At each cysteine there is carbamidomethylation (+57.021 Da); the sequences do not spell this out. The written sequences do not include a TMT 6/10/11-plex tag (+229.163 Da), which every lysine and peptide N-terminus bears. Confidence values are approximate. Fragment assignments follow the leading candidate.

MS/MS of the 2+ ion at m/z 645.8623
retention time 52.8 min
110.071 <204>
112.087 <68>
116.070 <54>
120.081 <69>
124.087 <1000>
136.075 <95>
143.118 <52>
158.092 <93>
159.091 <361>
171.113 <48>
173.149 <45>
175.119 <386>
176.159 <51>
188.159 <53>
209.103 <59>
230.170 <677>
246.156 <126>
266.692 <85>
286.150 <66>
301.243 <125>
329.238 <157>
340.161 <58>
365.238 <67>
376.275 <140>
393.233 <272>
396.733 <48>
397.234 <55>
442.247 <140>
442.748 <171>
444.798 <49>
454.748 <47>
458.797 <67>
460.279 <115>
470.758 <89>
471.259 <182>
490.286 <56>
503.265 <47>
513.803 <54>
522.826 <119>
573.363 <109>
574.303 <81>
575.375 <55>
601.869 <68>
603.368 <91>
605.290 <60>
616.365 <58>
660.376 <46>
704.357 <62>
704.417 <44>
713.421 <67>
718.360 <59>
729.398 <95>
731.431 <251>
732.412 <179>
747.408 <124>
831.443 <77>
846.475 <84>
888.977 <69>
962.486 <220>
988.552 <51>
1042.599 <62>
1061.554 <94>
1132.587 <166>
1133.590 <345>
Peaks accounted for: 175.119 = y1 +R, 718.360 = y6, 831.443 = y7 +L, 962.486 = y8 +M, 329.238 = b1 +V, 460.279 = b2 +M, 573.363 = b3 +L, 731.431 = b5 +AS, 988.552 = b7 +WA, 158.092 = y1-NH3, 286.150 = y2-NH3, 713.421 = b5-H2O, 301.243 = a1, 112.087 = R-NH3 immonium, 159.091 = W immonium, 230.170 = whole tag
Hits:
- VMLASWAQR	0.99
Modified residues: only the fixed ones | Molecular formula: C55[13C]4H96N15[15N]O14S | Calculated monoisotopic mass: 1289.7117 Da | Error: -1.3 ppm | Explained intensity: 35% | Bonds covered: 6 of 8 | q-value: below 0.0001 | Protein's organism: Mus musculus | Precursor neutral mass: 1289.710 Da

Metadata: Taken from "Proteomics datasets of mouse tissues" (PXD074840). The sample was sourced from Mus musculus. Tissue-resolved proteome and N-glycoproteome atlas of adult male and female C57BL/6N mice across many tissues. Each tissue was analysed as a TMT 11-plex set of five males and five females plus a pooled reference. Sample conditions: strain: C57BL/6N; sex: male and female mixed in TMT set. The digestion used trypsin. Fragmentation by HCD; spectra measured on Orbitrap Exploris 240.